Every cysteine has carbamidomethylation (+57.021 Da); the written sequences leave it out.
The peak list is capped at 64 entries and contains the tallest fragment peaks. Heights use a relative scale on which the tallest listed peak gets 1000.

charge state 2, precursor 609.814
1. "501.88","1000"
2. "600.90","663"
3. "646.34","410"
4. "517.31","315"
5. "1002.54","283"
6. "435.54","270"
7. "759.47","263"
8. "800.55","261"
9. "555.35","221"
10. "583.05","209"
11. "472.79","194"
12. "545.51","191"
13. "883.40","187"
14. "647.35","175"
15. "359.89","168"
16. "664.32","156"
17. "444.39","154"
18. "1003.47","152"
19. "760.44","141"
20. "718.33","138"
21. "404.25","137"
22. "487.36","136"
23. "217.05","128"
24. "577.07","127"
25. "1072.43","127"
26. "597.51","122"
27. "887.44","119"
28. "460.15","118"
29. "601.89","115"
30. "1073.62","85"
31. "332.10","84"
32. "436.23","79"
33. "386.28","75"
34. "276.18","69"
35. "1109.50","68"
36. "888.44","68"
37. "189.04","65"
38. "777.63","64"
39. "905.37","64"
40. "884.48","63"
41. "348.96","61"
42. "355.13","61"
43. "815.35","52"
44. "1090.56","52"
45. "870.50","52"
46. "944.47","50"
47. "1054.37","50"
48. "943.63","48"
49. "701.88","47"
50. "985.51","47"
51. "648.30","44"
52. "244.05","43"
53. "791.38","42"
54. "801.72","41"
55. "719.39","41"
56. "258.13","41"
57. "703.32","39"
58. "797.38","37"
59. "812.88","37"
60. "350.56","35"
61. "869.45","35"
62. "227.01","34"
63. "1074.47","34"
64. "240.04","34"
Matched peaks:
| m/z | ion |
|---|---|
| 189.04 | a2 |
| 217.05 | b2 |
| 258.13 | y2-H2O |
| 276.18 | y2 |
| 332.10 | b3 |
| 386.28 | y3-H2O |
| 404.25 | y3 |
| 444.39 | y7^2 |
| 460.15 | b4 |
| 501.88 | y8^2 |
| 517.31 | y4 |
| 600.90 | precursor-H2O^2 |
| 646.34 | y5 |
| 647.35 | y5 M+1 |
| 759.47 | y6 |
| 760.44 | y6 M+1 |
| 797.38 | b7-H2O |
| 815.35 | b7 |
| 869.45 | y7-H2O |
| 870.50 | y7-NH3 |
| 887.44 | y7 |
| 888.44 | y7 M+1 |
| 985.51 | y8-NH3 |
| 1002.54 | y8 |
| 1003.47 | y8 M+1 |
| 1072.43 | b9 |
| 1073.62 | b9 M+1 |
Putative peptide: SEDQIELKEK
How sure: 0.99
Theoretical neutral mass: 1217.6139 Da; Intensity explained: 57%; Bond coverage: 8 of 9; Protein's organism: Homo sapiens

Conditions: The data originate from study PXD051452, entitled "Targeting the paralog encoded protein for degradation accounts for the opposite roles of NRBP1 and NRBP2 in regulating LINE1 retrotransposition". Taxon: Homo sapiens. CHAPS lysis, anti-NRBP1/2 or IgG immunoprecipitation on Protein G Dynabeads, 4–12% Bis-Tris gel, in-gel trypsin digestion; nanoLC C18 on LTQ Orbitrap XL (TOP5) or Orbitrap Elite (TOP25), data-dependent acquisition. Sample conditions: strain: MCF-7; material: cells; extract: immunoprecipitate, in-gel trypsin digest. Proteins were subjected to digestion with trypsin. MS2 resolution: low (0.5 m/z tolerance).